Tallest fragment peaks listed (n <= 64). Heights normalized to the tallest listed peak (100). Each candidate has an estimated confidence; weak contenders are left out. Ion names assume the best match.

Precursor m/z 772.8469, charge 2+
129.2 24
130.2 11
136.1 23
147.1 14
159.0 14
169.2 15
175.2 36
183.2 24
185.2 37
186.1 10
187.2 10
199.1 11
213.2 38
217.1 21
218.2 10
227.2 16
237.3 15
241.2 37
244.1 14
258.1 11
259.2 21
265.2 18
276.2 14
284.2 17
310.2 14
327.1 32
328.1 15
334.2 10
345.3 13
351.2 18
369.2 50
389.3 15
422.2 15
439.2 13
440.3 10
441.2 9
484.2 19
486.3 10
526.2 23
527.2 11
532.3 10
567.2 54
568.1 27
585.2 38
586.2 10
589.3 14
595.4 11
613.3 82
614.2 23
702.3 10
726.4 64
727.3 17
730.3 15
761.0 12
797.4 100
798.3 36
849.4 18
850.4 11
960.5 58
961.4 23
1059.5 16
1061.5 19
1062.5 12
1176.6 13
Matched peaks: 175.2 y1; 276.2 y2; 439.2 y3; 526.2 y4; 613.3 y5; 726.4 y6; 797.4 y7; 960.5 y8; 1061.5 y9; 1176.6 y10; 241.2 b2; 369.2 b3; 484.2 b4; 585.2 b5; 258.1 y2-18; 259.2 y2-17; 422.2 y3-17; 351.2 b3-18; 567.2 b5-18; 730.3 b6-18; 213.2 a2; 136.1 Imm-Y; 527.2 y4 iso1; 586.2 b5 iso1; 614.2 y5 iso1; 727.3 y6 iso1; 798.3 y7 iso1; 961.4 y8 iso1; 1062.5 y9 iso1
Assignment: [-17.0265]-QEQDTYALSSYTR (prob. 99%)
Modifications: ammonia loss on the N-terminus | Formula: C66H97N17O26 | Theoretical neutral mass: 1543.6791 Da | Precursor mass error: +0.1 ppm | Matched intensity: 62% | Protein match: Acetyl-CoA acetyltransferase, mitochondrial (Acat1, Q8QZT1) | Position in protein: 206-218 | Organism: Mus musculus | Observed mass: 1543.679 Da

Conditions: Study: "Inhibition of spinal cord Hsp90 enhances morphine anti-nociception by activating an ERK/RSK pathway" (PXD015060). organism=Mus musculus. Sample conditions: material: spinal cord lysate; extract: SDS-PAGE gel slice, in-gel trypsin digest. MS/MS acquired on Orbitrap Fusion Lumos. Fragment masses are of low resolution, good to about 0.5 m/z.